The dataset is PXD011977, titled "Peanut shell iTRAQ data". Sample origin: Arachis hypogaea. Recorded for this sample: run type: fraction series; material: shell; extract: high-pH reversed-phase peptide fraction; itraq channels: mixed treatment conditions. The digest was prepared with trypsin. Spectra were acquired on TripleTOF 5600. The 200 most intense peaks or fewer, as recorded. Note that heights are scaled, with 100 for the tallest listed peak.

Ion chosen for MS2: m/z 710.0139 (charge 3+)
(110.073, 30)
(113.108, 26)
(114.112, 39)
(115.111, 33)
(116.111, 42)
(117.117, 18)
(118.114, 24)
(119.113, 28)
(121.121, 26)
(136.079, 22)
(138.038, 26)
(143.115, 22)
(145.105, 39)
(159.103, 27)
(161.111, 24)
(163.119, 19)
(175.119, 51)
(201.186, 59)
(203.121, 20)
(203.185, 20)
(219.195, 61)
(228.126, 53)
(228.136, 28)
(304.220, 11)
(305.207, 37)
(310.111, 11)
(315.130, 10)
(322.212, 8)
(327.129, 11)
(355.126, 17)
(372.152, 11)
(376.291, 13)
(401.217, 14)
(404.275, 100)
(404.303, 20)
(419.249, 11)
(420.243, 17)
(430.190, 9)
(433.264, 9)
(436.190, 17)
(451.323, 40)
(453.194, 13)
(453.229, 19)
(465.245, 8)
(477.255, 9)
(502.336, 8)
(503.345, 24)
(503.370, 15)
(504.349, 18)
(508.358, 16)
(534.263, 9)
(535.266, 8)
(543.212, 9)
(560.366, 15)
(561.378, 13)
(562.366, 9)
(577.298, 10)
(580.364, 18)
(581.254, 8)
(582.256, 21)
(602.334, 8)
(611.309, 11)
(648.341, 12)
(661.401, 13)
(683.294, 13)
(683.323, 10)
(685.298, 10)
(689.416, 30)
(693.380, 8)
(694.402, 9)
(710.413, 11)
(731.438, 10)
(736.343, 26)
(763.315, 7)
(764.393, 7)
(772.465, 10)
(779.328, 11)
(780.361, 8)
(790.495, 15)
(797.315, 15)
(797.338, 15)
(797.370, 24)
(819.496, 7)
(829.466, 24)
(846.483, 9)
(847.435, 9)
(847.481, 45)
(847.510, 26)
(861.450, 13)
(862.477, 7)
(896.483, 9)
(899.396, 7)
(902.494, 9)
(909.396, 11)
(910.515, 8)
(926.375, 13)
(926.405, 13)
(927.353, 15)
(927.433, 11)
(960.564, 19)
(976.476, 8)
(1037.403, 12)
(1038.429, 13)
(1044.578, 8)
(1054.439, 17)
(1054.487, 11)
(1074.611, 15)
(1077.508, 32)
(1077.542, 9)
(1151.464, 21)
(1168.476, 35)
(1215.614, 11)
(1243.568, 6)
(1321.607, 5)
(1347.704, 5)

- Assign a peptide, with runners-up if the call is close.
  [iTRAQ8plex]-VVGETGLNQENTEYDR (99%)

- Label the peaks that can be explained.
  175.119 y1 | 582.256 y4 | 683.294 y5 | 797.338 y6 | 926.375 y7 | 1054.439 y8 | 1168.476 y9 | 404.275 b1 | 503.345 b2 | 560.366 b3 | 689.416 b4 | 847.481 b6 | 960.564 b7 | 1074.611 b8 | 436.190 y3-NH3 | 779.328 y6-H2O | 1037.403 y8-NH3 | 1151.464 y9-NH3 | 772.465 b5-H2O | 829.466 b6-H2O | 376.291 a1 | 372.152 internal-NQE | 113.108 reporter ion | 114.112 reporter ion | 115.111 reporter ion | 116.111 reporter ion | 117.117 reporter ion | 118.114 reporter ion | 119.113 reporter ion | 121.121 reporter ion